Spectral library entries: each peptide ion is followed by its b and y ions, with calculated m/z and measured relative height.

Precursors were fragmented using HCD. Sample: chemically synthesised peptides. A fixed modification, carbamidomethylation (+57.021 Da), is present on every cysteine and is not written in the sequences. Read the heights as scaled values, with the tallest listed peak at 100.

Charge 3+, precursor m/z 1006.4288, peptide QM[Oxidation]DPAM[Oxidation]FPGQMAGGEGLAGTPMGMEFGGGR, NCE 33
175.119 78 y1
232.140 40 y2
289.162 100 y3
941.397 45 y9
1139.497 47 y11

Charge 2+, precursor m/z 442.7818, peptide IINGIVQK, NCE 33
147.113 43 y1
227.175 22 b2
244.166 13 y4^2
275.171 42 y2
341.218 5 b3
374.240 52 y3
398.240 9 b4
487.324 6 y4
544.345 22 y5
658.388 100 y6
771.472 33 y7

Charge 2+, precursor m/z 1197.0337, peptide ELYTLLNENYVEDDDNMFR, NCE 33
175.119 63 y1
243.134 80 b2
322.187 18 y2
406.197 20 b3
453.228 13 y3
507.245 26 b4
567.271 100 y4
620.329 8 b5
682.298 70 y5
797.325 62 y6
912.352 38 y7
1041.394 79 y8
1140.463 60 y9
1303.526 45 y10
1417.569 42 y11
1546.611 28 y12
1660.654 57 y13
1773.738 30 y14

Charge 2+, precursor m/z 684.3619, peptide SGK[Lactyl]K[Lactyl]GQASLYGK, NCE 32
145.061 3 b2
147.113 17 y1
204.134 62 y2
345.177 90 b3
367.198 43 y3
412.219 2 y8^2
444.725 1 b8^2
480.282 13 y4
512.277 7 y9^2
545.293 17 b4
567.314 25 y5
602.314 7 b5
611.309 1 b11^2
612.335 18 y10^2
638.351 25 y6
640.846 1 y11^2
730.373 3 b6
766.409 11 y7
801.410 2 b7
823.431 100 y8
888.442 1 b8
1001.526 4 b9
1023.547 54 y9
1164.589 2 b10
1221.611 1 b11
1223.663 1 y10

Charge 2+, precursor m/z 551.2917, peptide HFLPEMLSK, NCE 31
147.113 56 y1
234.145 4 y2
248.139 1 b4^2
285.135 8 b2
304.160 48 y5^2
347.229 100 y3
352.686 1 y6^2
398.219 2 b3
478.269 2 y4
607.312 1 y5
624.314 1 b5
704.365 7 y6
755.354 2 b6
817.449 4 y7
868.439 1 b7
964.517 2 y8

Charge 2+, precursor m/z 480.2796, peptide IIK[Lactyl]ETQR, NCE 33
175.119 6 y1
227.175 5 b2
303.178 2 y2
367.196 7 y5^2
404.225 12 y3
423.738 9 y6^2
427.292 3 b3
533.268 30 y4
556.334 1 b4
733.384 100 y5
846.468 24 y6

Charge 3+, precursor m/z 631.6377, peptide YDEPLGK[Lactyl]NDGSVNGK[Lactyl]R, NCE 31
175.119 42 y1
273.653 1 y4^2
279.098 56 b2
323.188 5 y5^2
375.235 3 y2
408.140 26 b3
432.257 42 y3
438.211 5 b7^2
495.232 1 b8^2
505.193 13 b4
546.299 100 y4
609.807 2 y10^2
618.277 18 b5
638.318 1 y11^2
645.368 34 y5
674.307 2 b12^2
675.298 4 b6
732.400 9 y6
743.386 6 y13^2
759.839 3 b14^2
789.421 28 y7
865.421 3 y15^2
875.415 14 b7
904.448 21 y8
1018.491 33 y9
1104.484 2 b9
1161.506 1 b10
1218.607 2 y10
1275.629 2 y11

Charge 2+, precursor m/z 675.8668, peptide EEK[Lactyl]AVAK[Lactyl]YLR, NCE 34
175.119 56 y1
259.092 4 b2
288.203 13 y2
451.266 20 y3
459.209 16 b3
530.246 4 b4
651.382 20 y4
722.420 100 y5
821.488 63 y6
892.525 90 y7
1092.641 18 y8

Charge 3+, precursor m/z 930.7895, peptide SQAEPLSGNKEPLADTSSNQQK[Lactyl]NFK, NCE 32
147.113 16 y1
147.594 4 y2^2
216.098 100 b2
287.135 48 b3
294.181 14 y2
408.224 20 y3
416.178 27 b4
608.340 10 y4
626.314 1 b6
713.346 4 b7
720.342 3 y12^2
736.399 7 y5
864.457 4 y6
978.500 6 y7
1039.511 3 y18^2
1065.532 15 y8
1188.095 29 y21^2
1253.612 14 y10
1288.135 4 y23^2
1351.685 2 b13
1368.639 25 y11
1422.722 2 b14
1552.760 2 y13
1638.797 6 b16
1906.950 3 y16

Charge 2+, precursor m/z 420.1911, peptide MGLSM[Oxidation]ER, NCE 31
175.119 15 y1
189.069 43 b2
269.618 2 y4^2
302.153 9 b3
304.162 5 y2
326.160 7 y5^2
354.671 1 y6^2
389.185 1 b4
451.197 9 y3
536.221 1 b5
538.229 58 y4
651.313 24 y5
665.263 1 b6
708.334 100 y6

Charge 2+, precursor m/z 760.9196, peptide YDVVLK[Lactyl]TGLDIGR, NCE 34
175.119 100 y1
232.140 8 y2
279.098 30 b2
345.224 22 y3
378.166 26 b3
460.251 6 y4
630.357 15 y6
731.405 30 y7
931.521 36 y8
948.504 13 b8
1044.605 40 y9
1143.673 15 y10

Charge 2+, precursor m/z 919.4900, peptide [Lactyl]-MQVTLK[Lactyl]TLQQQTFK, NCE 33
147.113 59 y1
204.069 23 b1
294.181 12 y2
332.127 55 b2
395.229 10 y3
431.196 16 b3
532.244 16 b4
651.346 9 y5
892.489 20 y7
993.536 30 y8
1193.652 24 y9
1306.737 11 y10
1315.693 100 b10
1407.784 23 y11